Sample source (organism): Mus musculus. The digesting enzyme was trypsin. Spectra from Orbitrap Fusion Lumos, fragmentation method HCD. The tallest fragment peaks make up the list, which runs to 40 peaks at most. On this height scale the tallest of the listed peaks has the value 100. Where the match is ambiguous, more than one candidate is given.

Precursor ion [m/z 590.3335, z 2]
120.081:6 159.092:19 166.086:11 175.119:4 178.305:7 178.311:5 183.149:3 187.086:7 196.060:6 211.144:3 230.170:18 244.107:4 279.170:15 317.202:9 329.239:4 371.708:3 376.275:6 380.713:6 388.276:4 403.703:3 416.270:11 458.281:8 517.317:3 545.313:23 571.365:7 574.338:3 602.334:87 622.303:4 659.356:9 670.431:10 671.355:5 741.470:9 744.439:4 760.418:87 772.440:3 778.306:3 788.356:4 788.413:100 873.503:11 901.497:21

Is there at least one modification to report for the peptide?
Yes. Modification entry: a TMT 6/10/11-plex tag on the N-terminus.

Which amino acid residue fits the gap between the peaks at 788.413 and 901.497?
gap=113.084; residue=leucine or isoleucine (L/I); residue mass=113.084

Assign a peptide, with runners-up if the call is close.
1. (+229.16)-SVEGWILF 0.99

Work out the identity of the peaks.
120.08 (Imm-F), 159.09 (Imm-W), 166.09 (y(1)), 230.17 (whole tag), 244.11 (internal-GW), 279.17 (y(2)), 317.20 (b(1)), 388.28 (a(2)), 416.27 (b(2)), 517.32 (a(3)), 545.31 (b(3)), 574.34 (a(4)), 602.33 (b(4)), 760.42 (a(5)), 788.41 (b(5)), 873.50 (a(6)), 901.50 (b(6))

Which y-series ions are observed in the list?
y1 and y2.

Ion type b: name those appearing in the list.
b1, b2, b3, b4, b5 and b6.

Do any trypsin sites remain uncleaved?
No missed cleavages.